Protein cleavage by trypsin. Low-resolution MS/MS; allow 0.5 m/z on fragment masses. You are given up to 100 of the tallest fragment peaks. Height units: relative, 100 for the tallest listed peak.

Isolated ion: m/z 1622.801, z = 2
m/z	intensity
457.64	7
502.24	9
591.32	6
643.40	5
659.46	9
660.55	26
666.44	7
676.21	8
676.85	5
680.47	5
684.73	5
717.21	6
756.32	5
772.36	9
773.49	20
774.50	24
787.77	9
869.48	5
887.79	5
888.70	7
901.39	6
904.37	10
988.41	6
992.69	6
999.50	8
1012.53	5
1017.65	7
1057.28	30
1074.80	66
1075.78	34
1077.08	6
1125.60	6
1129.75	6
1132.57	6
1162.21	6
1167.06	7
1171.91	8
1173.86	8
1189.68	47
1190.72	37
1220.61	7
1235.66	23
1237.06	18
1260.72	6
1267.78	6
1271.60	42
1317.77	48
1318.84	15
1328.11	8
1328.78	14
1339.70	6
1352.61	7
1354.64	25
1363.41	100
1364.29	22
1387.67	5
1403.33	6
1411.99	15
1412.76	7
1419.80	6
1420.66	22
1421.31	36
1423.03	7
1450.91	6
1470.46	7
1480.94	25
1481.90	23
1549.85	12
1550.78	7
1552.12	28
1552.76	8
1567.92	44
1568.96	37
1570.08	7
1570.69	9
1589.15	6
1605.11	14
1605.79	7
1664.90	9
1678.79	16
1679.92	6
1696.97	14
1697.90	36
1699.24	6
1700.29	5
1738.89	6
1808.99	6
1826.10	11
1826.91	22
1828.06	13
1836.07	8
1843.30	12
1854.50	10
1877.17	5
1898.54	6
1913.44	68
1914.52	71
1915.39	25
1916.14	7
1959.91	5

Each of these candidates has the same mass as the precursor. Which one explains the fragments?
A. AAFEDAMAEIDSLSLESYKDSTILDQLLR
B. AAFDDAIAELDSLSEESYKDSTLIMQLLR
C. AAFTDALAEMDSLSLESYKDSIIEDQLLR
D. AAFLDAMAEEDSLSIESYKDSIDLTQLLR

Option B. Totals of matched b and y ions: 4 for A, 25 for B, 6 for C and 6 for D.

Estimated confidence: near certain, 99%
Fragment matches: y5 = 660.55; y6 = 773.49; y9 = 1074.80; y10 = 1189.68; y11 = 1317.77; y12 = 1480.94; y13 = 1567.92; y14 = 1696.97; y15 = 1826.10; y16 = 1913.44; y18(2+) = 1057.28; y21(2+) = 1235.66; y22(2+) = 1271.60; y23(2+) = 1328.11; y24(2+) = 1363.41; y27(2+) = 1552.12; b6 = 591.32; b9 = 904.37; b10 = 1017.65; b11 = 1132.57; b14 = 1419.80; y5-NH3 = 643.40; y13-H2O = 1549.85; y15-NH3 = 1808.99; y25-H2O(2+) = 1411.99; b5-H2O = 502.24; b10-H2O = 999.50; y9 iso1 = 1075.78; y10 iso1 = 1190.72; y11 iso1 = 1318.84; y12 iso1 = 1481.90; y13-H2O iso1 = 1550.78; y13 iso1 = 1568.96; y16 iso1 = 1914.52